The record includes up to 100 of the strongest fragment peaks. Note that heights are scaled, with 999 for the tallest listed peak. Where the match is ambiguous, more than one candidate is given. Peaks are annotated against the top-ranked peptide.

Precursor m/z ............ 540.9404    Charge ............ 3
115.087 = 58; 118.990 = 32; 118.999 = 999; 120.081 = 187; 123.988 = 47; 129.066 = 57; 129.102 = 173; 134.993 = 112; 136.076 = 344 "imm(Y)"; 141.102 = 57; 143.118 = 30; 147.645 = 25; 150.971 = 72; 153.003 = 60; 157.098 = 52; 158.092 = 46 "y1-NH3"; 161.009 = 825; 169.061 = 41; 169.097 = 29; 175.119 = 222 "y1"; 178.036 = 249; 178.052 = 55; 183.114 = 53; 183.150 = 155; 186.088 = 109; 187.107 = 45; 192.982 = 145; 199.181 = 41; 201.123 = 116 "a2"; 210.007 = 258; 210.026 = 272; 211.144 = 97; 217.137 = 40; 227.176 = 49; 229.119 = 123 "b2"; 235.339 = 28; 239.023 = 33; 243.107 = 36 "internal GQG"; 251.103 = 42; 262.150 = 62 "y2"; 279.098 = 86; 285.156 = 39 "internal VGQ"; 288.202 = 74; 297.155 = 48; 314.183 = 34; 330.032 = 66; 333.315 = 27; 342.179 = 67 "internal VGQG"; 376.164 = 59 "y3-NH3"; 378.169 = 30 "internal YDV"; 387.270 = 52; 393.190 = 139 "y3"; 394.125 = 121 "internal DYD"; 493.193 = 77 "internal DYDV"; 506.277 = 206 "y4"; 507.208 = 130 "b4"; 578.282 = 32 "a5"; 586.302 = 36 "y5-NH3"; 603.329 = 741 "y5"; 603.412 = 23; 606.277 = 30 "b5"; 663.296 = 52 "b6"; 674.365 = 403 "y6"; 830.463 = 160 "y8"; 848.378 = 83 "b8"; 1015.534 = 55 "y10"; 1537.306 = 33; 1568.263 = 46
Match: IDYDVGQGVAPLMSR
Confidence: 99%
PTMs: none; Precursor mass error: +1.0 ppm; Intensity explained: 40%; Cleavages seen: 12 of 14; From protein: Superoxide dismutase, putative (LtaPh_3027600, A0A640KMR3); Protein positions: 60-74

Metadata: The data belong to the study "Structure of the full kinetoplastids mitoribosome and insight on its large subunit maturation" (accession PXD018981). The study covers Leishmania tarentolae and Trypanosoma cruzi cruzi. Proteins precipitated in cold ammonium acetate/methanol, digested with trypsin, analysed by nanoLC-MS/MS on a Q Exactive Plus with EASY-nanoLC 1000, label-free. Digestion was done with trypsin. The fragmentation method was HCD.